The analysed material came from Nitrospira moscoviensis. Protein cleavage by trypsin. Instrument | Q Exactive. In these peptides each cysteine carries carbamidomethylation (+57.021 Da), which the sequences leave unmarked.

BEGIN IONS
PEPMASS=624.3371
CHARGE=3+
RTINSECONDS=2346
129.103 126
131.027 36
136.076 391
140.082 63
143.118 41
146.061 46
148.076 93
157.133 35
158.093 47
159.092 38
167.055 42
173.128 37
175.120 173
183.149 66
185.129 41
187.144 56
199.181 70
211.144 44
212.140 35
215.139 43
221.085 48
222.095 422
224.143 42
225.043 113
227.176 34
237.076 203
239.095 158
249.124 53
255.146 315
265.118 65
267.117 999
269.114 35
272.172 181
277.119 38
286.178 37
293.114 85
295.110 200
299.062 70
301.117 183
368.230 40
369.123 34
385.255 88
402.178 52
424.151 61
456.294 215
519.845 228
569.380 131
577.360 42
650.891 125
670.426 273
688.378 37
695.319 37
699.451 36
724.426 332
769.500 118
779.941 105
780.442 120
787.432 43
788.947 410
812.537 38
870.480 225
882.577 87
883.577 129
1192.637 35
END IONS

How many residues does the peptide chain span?
It contains 15 residues.

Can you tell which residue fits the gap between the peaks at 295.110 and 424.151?
gap=129.041; residue=glutamate (E); residue mass=129.043

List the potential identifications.
MYEFFDRLVTLALPR
How sure: 0.99

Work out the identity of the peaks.
| m/z | ion |
|---|---|
| 136.076 | Imm-Y |
| 157.133 | LA-28 internal |
| 158.093 | y1-17 |
| 175.120 | y1 |
| 183.149 | LP-28 internal |
| 185.129 | LA internal |
| 187.144 | TL-28 internal |
| 211.144 | LP internal |
| 215.139 | TL internal |
| 249.124 | EF-28 internal |
| 255.146 | y2-17 |
| 265.118 | YE-28 internal |
| 267.117 | a2 |
| 272.172 | y2 |
| 277.119 | EF internal |
| 286.178 | TLA internal |
| 293.114 | YE internal |
| 295.110 | b2 |
| 368.230 | y3-17 |
| 385.255 | y3 |
| 424.151 | b3 |
| 456.294 | y4 |
| 519.845 | y9^2 |
| 569.380 | y5 |
| 577.360 | y10^2 |
| 650.891 | y11^2 |
| 670.426 | y6 |
| 724.426 | y12^2 |
| 769.500 | y7 |
| 779.941 | y13-18^2 |
| 780.442 | y13-17^2 |
| 788.947 | y13^2 |
| 870.480 | y14^2 |
| 882.577 | y8 |

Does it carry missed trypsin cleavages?
1 skipped, after R7.

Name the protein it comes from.
Large ribosomal subunit protein uL5 (rplE, A0A0K2G9J7), residues 132 to 146.